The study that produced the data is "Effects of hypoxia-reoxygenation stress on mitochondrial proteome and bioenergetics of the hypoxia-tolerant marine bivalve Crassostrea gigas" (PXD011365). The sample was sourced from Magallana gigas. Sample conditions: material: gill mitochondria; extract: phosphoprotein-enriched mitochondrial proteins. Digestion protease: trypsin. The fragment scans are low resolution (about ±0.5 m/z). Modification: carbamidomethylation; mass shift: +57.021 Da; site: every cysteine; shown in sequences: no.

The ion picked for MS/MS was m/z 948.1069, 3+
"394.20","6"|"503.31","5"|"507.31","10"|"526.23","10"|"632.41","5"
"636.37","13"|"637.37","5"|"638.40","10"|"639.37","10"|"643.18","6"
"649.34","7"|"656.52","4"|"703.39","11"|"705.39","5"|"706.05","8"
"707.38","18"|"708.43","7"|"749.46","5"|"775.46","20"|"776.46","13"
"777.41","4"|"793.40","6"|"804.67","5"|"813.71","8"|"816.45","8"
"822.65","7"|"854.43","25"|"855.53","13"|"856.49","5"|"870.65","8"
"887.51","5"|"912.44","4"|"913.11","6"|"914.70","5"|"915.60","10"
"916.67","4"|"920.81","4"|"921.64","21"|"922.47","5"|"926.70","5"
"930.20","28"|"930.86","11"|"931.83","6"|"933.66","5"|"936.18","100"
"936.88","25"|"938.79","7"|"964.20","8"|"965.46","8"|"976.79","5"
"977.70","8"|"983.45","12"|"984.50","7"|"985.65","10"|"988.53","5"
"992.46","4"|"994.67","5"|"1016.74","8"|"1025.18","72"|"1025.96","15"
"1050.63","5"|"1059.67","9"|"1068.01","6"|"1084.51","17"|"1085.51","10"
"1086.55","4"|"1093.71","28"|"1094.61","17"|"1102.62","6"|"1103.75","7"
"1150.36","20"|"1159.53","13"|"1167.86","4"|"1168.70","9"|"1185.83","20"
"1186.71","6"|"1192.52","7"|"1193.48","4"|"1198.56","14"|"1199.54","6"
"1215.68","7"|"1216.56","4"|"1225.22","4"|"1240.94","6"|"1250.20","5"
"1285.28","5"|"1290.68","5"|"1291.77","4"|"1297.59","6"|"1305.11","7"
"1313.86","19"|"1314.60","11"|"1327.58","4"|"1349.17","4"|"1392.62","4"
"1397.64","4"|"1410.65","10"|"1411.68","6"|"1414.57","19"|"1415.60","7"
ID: QSGAQAIHPGYGFLSENTEFAELCSK via the M+1 peak
Conf.: low, 45%
Competing matches: QSGAQAIHPGYGFLSEN[Deamidated]TEFAELCSK (very low, 20%)
Neutral mass: 2841.299 Da (M+1 peak)
Peak annotations, taking the likeliest candidate: 394.20 y3; 507.31 y4; 526.23 b6-NH3; 636.37 y5; 637.37 y5 M+1; 638.40 b7-H2O; 707.38 y6; 708.43 y6 M+1; 775.46 b8-H2O; 776.46 b8-H2O M+1; 793.40 b8; 854.43 y7; 855.53 y7 M+1; 930.20 b18++; 965.46 y8-H2O; 983.45 y8; 984.50 y8 M+1; 985.65 b19-H2O++; 994.67 b19++; 1025.18 y18++; 1068.01 b20++; 1084.51 y9; 1085.51 y9 M+1; 1093.71 y19++; 1150.36 y20++; 1185.83 y21++; 1198.56 y10; 1199.54 y10 M+1; 1285.28 y23++; 1313.86 y24++; 1314.60 b13; 1327.58 y11; 1397.64 y12-NH3; 1410.65 b14-NH3; 1411.68 b14-NH3 M+1; 1414.57 y12; 1415.60 y12 M+1